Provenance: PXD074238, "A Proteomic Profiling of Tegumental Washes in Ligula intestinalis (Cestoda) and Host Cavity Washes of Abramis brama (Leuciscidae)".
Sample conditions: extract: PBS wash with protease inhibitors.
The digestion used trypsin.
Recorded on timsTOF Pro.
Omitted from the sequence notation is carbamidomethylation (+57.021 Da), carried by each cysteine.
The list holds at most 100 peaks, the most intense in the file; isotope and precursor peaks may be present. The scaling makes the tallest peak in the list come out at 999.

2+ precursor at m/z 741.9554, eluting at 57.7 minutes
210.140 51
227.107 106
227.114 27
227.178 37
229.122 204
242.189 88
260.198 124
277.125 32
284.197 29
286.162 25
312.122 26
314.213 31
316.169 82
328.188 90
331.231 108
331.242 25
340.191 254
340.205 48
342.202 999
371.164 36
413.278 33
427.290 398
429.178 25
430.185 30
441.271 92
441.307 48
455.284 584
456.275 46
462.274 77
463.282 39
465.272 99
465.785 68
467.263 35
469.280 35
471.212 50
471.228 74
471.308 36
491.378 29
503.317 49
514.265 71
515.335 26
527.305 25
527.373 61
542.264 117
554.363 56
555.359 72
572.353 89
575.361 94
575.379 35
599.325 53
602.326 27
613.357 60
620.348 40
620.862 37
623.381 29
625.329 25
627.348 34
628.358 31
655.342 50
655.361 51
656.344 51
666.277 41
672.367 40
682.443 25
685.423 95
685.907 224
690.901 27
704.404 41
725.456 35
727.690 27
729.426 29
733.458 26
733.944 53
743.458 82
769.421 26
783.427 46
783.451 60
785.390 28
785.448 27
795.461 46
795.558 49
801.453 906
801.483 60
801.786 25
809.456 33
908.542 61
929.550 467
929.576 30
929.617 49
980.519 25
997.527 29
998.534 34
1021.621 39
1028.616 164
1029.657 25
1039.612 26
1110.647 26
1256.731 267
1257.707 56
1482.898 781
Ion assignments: none
Assignment: no confident match
Neutral mass: 1481.896 Da